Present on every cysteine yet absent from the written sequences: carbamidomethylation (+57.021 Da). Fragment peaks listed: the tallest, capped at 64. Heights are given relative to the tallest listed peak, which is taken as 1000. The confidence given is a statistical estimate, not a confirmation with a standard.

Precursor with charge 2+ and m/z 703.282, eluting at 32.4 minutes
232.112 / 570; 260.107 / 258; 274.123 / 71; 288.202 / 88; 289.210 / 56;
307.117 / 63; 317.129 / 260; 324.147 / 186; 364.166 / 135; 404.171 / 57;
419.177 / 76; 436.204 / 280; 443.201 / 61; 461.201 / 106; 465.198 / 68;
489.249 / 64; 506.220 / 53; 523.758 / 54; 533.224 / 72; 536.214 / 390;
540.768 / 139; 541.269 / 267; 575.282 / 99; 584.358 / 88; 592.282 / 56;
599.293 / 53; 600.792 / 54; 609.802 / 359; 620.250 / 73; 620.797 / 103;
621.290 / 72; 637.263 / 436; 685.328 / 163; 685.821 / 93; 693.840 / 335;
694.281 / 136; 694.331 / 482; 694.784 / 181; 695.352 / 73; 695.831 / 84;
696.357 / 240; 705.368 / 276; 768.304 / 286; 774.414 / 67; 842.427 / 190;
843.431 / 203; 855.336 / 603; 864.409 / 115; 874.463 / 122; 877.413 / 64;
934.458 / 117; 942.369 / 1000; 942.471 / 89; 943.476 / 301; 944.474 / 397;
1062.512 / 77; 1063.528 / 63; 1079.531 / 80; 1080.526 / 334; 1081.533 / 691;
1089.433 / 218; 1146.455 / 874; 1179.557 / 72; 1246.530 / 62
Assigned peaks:
364.166	y3 +GCK
536.214	y5 +GD
637.263	y6 +T
768.304	y7 +M
855.336	y8 +S
942.369	y9 +S
1089.433	y10 +F
1146.455	y11 +G
260.107	b2 +CV
317.129	b3 +G
533.224	b5-H2O
620.250	b6-H2O
232.112	a2
694.281	precursor-H2O 2+
694.784	precursor-H2O 2+ isotope
Candidate sequences:
  CVGFSSMTGDGCK [99%]
Mods: only the fixed ones | Chemical formula: C55H88N16O21S3 | Calculated monoisotopic mass: 1404.5472 Da | Matched intensity: 43% | Cleavages seen: 8 of 12 | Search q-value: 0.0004 | Residues the ladder does not order: C1-V2, G9-D10, G11-K13

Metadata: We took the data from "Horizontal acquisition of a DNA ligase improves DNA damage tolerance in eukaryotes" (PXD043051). Biological source: Adineta vaga. Sample details: material: whole animal soluble protein extract. Protease for the digest: trypsin. Source instrument: timsTOF Pro.